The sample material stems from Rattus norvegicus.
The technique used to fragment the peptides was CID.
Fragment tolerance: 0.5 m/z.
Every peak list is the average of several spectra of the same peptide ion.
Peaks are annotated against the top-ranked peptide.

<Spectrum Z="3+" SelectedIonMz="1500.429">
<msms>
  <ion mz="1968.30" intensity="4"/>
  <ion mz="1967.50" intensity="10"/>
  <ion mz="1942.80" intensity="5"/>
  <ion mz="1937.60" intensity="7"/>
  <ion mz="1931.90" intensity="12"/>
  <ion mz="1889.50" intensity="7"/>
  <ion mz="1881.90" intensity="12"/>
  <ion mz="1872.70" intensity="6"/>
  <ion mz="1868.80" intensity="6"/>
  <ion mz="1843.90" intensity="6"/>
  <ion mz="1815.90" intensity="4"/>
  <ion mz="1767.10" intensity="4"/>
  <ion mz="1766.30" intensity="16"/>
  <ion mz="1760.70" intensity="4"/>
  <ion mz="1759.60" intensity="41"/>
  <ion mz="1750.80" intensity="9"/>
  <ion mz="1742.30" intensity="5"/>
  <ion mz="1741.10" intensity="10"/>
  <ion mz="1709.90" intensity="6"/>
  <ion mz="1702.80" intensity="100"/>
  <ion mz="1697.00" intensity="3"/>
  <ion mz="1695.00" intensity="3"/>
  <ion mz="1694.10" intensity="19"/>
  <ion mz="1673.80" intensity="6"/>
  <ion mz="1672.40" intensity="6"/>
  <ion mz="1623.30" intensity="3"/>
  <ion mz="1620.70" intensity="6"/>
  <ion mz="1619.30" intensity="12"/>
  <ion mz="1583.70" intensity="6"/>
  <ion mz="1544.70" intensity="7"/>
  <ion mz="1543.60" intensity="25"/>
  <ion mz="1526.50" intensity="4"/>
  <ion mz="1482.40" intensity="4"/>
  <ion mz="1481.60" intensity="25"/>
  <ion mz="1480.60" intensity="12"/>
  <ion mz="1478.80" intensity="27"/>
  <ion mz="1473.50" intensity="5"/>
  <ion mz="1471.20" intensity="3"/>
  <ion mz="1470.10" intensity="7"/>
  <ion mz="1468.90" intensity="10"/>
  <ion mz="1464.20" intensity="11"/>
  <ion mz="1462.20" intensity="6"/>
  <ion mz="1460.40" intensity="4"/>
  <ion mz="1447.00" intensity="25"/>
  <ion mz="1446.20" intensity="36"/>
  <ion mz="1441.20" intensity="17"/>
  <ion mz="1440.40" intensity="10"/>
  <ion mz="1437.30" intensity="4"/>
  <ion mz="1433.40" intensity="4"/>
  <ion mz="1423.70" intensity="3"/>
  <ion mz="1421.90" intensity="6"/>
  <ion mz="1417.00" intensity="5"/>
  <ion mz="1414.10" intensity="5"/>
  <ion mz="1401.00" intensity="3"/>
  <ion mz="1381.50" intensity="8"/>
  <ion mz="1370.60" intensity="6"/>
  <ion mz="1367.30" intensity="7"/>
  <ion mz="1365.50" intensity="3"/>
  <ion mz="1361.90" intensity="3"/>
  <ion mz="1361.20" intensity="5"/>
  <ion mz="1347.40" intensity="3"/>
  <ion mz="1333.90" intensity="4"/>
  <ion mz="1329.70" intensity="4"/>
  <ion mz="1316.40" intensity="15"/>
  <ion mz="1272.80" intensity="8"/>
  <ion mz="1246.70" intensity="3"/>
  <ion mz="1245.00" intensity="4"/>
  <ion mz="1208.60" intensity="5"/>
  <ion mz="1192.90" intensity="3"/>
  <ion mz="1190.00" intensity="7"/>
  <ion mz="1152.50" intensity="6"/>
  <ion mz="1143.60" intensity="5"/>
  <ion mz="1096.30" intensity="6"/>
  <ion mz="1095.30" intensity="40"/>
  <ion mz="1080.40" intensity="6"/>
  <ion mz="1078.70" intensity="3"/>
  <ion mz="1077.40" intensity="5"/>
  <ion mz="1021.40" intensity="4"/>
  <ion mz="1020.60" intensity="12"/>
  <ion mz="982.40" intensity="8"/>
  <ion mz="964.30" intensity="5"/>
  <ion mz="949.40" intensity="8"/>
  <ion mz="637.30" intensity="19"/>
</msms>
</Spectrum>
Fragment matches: y6 at 637.30; y9 at 949.40; y10 at 1020.60; y12 at 1246.70; y15 at 1543.60; y22++ at 1152.50; y26++ at 1367.30; y27++ at 1441.20; y32++ at 1702.80; y34++ at 1815.90; b12 at 982.40; b13 at 1095.30; b28++ at 1370.60; b29++ at 1414.10; b30++ at 1478.80; b32++ at 1583.70; b39++ at 1931.90; b40++ at 1967.50; b13-H2O at 1077.40; y25++ or y13-NH3 at 1316.40; y32-H2O++ or y32-NH3++ at 1694.10; y33-NH3++ or y33-H2O++ at 1750.80; y33++ or y17 at 1759.60; y10 13C at 1021.40; b13 13C at 1096.30; y15 13C at 1544.70
Sequence: DGAAAGLAQGGLLPENALFTSIQSLQSESEPLSLIANVVAGSSC(+57.02)R
Estimated confidence: 0.90
Next best: none
Molecular formula: C192H316N54O68S | Calculated mass: 4498.2650 Da | Protein: Autophagy-related protein 9A (Atg9a, Q5FWU3) | Organism: Rattus norvegicus | Order not fixed by the main ion series: D1-G11, P14-L18, T20-Q23, S24-E28, P31-L32, N37-V39, G41-R45